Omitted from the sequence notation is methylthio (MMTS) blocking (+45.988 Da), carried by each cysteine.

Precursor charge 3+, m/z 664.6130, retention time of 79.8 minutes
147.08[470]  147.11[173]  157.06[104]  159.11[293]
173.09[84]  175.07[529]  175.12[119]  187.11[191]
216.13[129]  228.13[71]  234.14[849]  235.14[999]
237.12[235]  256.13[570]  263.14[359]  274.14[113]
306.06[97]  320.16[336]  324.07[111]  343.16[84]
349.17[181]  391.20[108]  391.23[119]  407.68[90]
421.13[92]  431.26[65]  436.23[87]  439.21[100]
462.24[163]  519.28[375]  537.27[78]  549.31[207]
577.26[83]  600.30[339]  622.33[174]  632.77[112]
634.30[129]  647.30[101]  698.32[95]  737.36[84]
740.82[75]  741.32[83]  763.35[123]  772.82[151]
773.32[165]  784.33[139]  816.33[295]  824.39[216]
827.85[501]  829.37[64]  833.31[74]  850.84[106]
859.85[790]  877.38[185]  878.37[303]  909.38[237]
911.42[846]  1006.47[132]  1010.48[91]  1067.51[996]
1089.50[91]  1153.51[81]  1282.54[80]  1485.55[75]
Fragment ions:
- y1, 147.11
- y2, 234.14
- y3, 349.17
- y5, 519.28
- y6, 634.30
- y7, 763.35
- y8, 878.37
- y9, 1006.47
- y10, 1153.51
- y10++, 577.26
- y11, 1282.54
- y12++, 698.32
- y13++, 772.82
- y14++, 816.33
- y15++, 859.85
- y16++, 909.38
- b2, 175.07
- b3, 274.14
- y2-H2O, 216.13
- y10-CH4SO, 1089.50
- y11-H2O++, 632.77
- y13-CH4SO++, 740.82
- y15-CH4SO++, 827.85
- y15-H2O++, 850.84
- y16-CH4SO++, 877.38
- b2-H2O, 157.06
- b3-H2O, 256.13
- b4-H2O, 343.16
- a2, 147.08
- SV-CO internal, 159.11
- SV internal, 187.11
- SSC-H2O internal, 306.06
- SSC internal, 324.07
- y13-CH4SO++ 13C, 741.32
- y13++ 13C, 773.32
Proposed peptide: SSVSSCLEM(ox)KDEDGLDSK
Est. probability: 0.99
Mods: oxidation on M9 | Intensity explained: 55% | Backbone bonds with an ion: 15 of 17 | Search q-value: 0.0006 | Protein match: PHD finger protein 3 (PHF3, Q92576) | Species: Homo sapiens | Neutral mass: 1990.817 Da | Residues the ladder does not order: G14-L15

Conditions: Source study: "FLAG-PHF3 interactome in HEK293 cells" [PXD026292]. The sample was taken from Homo sapiens. The study identifies PHF3 as a reader of the phosphorylated RNA polymerase II C-terminal domain and a regulator of transcription and mRNA stability. This dataset maps the PHF3 interactome: FLAG-tagged PHF3 was transiently expressed in HEK293T cells and immunoprecipitated with anti-FLAG beads, with empty-vector immunoprecipitations as controls, across several independent experiments. The sample: strain: HEK293T; material: cells (anti-FLAG immunoprecipitate); time: 48 h after transfection. Proteins were cut into peptides with trypsin. Fragmentation was carried out by HCD, with Q Exactive as the instrument.